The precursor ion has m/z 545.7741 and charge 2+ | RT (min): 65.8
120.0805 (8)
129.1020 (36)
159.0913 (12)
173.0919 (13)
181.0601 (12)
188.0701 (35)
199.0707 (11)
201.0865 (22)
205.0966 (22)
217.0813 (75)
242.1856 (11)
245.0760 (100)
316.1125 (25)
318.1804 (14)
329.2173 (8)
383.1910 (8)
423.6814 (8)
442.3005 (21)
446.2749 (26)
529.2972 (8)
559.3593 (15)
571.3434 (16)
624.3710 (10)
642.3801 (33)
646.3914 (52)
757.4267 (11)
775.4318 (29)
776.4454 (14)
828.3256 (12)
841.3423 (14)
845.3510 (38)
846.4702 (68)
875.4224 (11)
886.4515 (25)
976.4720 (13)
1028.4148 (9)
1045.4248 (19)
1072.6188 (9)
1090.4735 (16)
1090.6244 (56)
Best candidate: DEAESLKLW
Confidence: high
PTMs: none | Molecular formula: C49H75N11O17 | Calculated monoisotopic mass: 1089.5342 Da | Cleavages seen: 7 of 8 | From protein: Protein phosphatase 1 regulatory subunit 15B (PPP1R15B, Q5SWA1) | Protein positions: 548-556 | Precursor neutral mass: 1089.534 Da
Labelled peaks:
159.09: imm(W)
173.09: internal EA-CO
201.09: internal EA
205.10: y_1
217.08: a_2
242.19: internal LK
245.08: b_2
316.11: b_3
318.18: y_2
329.22: internal SLK
442.30: internal SLKL
446.27: y_3
559.36: y_4
646.39: y_5
757.43: y_6-H2O
775.43: y_6
846.47: y_7
886.45: b_8

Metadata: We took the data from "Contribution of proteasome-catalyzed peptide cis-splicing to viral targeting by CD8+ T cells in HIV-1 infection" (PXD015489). Sample: Homo sapiens. These are peptides measured without any protease digest. What were the spectra measured on? Orbitrap Fusion Lumos.